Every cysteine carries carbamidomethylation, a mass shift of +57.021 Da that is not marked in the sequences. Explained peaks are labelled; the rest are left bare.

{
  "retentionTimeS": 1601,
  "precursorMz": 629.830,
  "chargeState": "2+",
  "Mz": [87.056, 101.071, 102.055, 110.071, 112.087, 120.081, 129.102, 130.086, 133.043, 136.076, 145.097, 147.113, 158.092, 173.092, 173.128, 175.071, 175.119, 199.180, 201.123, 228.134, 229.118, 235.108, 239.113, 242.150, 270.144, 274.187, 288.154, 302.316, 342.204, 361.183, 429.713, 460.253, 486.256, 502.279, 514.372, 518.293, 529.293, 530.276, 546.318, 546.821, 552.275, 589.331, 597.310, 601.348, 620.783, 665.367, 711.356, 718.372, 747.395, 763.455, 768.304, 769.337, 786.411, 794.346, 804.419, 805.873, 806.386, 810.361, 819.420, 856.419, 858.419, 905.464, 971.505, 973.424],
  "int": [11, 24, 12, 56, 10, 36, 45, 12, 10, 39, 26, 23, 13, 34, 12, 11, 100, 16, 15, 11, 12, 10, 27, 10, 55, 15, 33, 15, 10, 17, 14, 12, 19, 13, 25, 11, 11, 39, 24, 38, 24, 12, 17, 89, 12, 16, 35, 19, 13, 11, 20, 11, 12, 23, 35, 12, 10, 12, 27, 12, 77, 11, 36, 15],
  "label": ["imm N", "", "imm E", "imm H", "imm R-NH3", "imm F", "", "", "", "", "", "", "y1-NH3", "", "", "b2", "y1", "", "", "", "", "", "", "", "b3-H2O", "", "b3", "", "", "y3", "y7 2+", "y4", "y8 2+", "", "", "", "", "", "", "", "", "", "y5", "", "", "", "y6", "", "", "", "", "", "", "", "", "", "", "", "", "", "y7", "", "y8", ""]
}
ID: SSIIFNHVGER - 0.99
Mods: none
Formula: C55H87N17O17
Share of listed intensity explained: 38%
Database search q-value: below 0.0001
Observed mass: 1257.645 Da
Stretches of unproven order: G9-E10

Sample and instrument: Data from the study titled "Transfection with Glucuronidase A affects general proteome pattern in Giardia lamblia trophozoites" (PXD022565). Source species: Giardia duodenalis assemblage B. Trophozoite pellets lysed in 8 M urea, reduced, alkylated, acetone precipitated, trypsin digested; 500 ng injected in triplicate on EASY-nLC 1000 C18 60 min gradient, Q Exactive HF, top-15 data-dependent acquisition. Conditions of this sample: strain: WBC6; material: trophozoites; genotype: wild type (untransfected); medium: modified TYI-S-33. The sample was digested using trypsin. Run on Q Exactive HF, fragmented with HCD.